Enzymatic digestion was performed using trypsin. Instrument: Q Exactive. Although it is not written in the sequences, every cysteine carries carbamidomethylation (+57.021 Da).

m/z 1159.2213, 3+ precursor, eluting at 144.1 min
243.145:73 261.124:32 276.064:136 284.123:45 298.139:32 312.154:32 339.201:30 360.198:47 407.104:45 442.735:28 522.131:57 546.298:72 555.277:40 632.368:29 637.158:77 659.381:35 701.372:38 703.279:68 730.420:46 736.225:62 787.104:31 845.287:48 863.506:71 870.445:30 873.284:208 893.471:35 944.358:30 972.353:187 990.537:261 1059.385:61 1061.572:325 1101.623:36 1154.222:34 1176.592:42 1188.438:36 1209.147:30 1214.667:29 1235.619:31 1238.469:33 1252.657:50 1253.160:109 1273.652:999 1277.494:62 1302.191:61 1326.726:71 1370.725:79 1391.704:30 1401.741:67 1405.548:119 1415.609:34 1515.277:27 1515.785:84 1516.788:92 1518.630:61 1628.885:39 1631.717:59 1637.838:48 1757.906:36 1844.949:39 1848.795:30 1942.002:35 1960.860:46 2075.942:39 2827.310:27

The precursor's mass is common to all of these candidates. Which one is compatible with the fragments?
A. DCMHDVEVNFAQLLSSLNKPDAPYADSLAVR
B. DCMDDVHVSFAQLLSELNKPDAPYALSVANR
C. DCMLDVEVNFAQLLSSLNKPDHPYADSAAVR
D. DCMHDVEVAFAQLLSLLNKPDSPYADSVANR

Answer: B

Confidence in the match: very high
Assignments: {"243.145": "int NK", "261.124": "int PY", "276.064": "b2", "284.123": "int PDA", "360.198": "y3", "407.104": "b3", "522.131": "b4", "546.298": "y5", "637.158": "b5", "659.381": "y6", "701.372": "y13++", "703.279": "b12++", "730.420": "y7", "736.225": "b6", "845.287": "a7", "873.284": "b7", "944.358": "a8", "972.353": "b8", "990.537": "y9", "1059.385": "b9", "1061.572": "y10", "1176.592": "y11", "1188.438": "b10-H2O", "1209.147": "y22++", "1252.657": "y23++", "1253.160": "y23++ isotope", "1273.652": "y12", "1277.494": "b11", "1302.191": "y24++", "1370.725": "y25++", "1401.741": "y13", "1405.548": "b12", "1515.785": "y14", "1516.788": "y14 isotope", "1518.630": "b13", "1628.885": "y15", "1631.717": "b14", "1757.906": "y16", "1844.949": "y17", "1960.860": "b17"}